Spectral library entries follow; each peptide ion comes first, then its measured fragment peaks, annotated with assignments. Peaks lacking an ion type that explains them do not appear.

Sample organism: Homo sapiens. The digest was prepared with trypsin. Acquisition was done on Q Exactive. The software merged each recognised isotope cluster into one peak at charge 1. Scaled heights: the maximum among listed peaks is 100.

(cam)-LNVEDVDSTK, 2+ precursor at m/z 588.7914
84.045 5 immonium E-H2O
84.081 9 immonium K-NH3
86.097 43 immonium L/I
87.056 7 immonium N
88.040 1 immonium D
102.055 7 immonium E
129.102 12 y1-H2O
130.086 5 y1-NH3
143.118 100 a1
147.113 8 y1
171.113 5 b1
248.161 3 y2
257.161 1 a2
285.155 20 b2
335.191 8 y3
344.143 2 internal VED
384.225 2 b3
450.221 8 y4
549.286 6 y5
664.314 10 y6
775.349 3 y7-H2O
793.355 15 y7
892.425 11 y8
989.444 4 y9-NH3
1006.469 10 y9
Assignment confidence: 0.90

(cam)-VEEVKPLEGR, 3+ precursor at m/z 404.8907
84.045 5 immonium E-H2O
84.081 30 immonium K-NH3
86.097 15 immonium L/I
102.055 4 immonium E
129.102 100 a1
175.118 6 y1
228.170 2 internal VK
232.139 6 y2
258.144 4 a2
259.092 6 internal EE
286.165 1 y5 2+
350.210 4 y6 2+
361.182 3 y3
415.179 1 b3
474.267 3 y4
528.785 1 y9 2+
571.318 35 y5
699.414 3 y6
909.516 4 y8-H2O
1038.557 4 b9
Assignment confidence: 0.85

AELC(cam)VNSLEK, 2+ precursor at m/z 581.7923
84.045 13 immonium E-H2O
84.081 28 immonium K-NH3
86.097 100 immonium L/I
87.056 4 immonium N
101.107 2 immonium K
102.055 21 immonium E
129.102 28 y1-H2O
130.086 13 y1-NH3
133.043 33 immonium C(cam)
147.112 19 y1
173.092 68 a2
201.087 72 b2
246.126 3 internal LC(cam)-CO
258.145 8 y2-H2O
274.122 12 internal LC(cam)
276.155 10 y2
314.169 13 b3
389.234 3 y3
425.209 3 y7 2+
476.270 9 y4
590.313 20 y5
689.383 38 y6
849.406 32 y7
962.497 30 y8
Assignment confidence: 0.99